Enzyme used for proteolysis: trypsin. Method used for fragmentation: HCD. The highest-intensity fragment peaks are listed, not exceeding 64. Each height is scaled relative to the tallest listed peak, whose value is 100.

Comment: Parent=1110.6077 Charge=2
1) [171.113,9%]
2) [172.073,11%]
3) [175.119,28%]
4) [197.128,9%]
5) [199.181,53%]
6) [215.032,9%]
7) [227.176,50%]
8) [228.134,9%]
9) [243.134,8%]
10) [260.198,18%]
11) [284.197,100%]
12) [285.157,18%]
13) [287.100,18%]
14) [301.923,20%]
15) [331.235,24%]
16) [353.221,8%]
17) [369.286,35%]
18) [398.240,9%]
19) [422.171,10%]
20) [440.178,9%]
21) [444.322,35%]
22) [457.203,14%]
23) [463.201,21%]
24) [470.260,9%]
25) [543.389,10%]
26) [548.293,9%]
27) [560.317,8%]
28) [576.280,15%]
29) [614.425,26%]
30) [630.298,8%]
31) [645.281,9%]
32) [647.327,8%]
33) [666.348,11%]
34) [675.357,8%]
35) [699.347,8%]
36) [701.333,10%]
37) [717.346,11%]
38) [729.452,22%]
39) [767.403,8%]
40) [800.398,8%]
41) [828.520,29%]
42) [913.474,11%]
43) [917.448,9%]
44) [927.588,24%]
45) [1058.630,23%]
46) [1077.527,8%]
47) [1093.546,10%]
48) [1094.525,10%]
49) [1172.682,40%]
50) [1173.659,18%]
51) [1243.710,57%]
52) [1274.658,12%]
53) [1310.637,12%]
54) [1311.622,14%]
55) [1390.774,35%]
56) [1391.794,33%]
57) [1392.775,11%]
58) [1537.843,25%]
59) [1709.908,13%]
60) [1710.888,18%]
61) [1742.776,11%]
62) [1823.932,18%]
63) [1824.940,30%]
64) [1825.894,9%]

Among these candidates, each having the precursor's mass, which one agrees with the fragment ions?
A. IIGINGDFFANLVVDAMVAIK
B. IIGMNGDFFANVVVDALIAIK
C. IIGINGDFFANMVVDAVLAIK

IIGINGDFFANMVVDAVLAIK, option C.

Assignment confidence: almost certain, 99%
Explained peaks:
171.113,IG internal
172.073,NG internal
199.181,a2
227.176,b2
228.134,IN internal
260.198,y2
284.197,b3
285.157,GIN internal
287.100,NGD internal
331.235,y3
398.240,IGIN internal
444.322,y4
543.389,y5
614.425,y6
666.348,b7-NH3
729.452,y7
828.520,y8
927.588,y9
1058.630,y10
1172.682,y11
1243.710,y12
1390.774,y13
1537.843,y14
1709.908,y16
1823.932,y17
1824.940,y17 M+1